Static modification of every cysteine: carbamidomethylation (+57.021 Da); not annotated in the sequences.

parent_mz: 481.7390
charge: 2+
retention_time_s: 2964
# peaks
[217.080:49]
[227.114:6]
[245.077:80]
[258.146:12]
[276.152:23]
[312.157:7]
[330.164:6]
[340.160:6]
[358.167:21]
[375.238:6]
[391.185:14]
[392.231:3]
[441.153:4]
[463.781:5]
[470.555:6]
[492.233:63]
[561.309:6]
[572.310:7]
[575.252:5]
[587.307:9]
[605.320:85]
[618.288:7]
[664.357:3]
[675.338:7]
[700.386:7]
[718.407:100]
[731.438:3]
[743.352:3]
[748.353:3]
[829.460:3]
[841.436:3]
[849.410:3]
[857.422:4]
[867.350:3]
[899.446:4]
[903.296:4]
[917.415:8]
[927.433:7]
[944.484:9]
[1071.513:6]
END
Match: DELLTDEK (99%)
PTMs: none
Molecular formula: C40H67N9O18
Error: +3.2 ppm
Bond coverage: 5 of 7
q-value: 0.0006
Residues the ladder does not order: D1-E2, E7-K8
Identified fragments: 276.152 is y_2 +EK; 391.185 is y_3 +D; 492.233 is y_4 +T; 605.320 is y_5 +L; 718.407 is y_6 +L; 245.077 is b_2 +DE; 358.167 is b_3 +L; 258.146 is y_2-18; 587.307 is y_5-18; 700.386 is y_6-18; 217.080 is a_2; 330.164 is a_3

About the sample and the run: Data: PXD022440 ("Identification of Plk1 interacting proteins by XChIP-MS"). Sample organism: Xenopus laevis. Sample details: material: chromatin immunoprecipitate from sperm nuclei replicated in egg extract; extract: formaldehyde cross-linked chromatin immunoprecipitation, in-gel tryptic digest. Digest: trypsin. Analysis was carried out on TripleTOF 4600.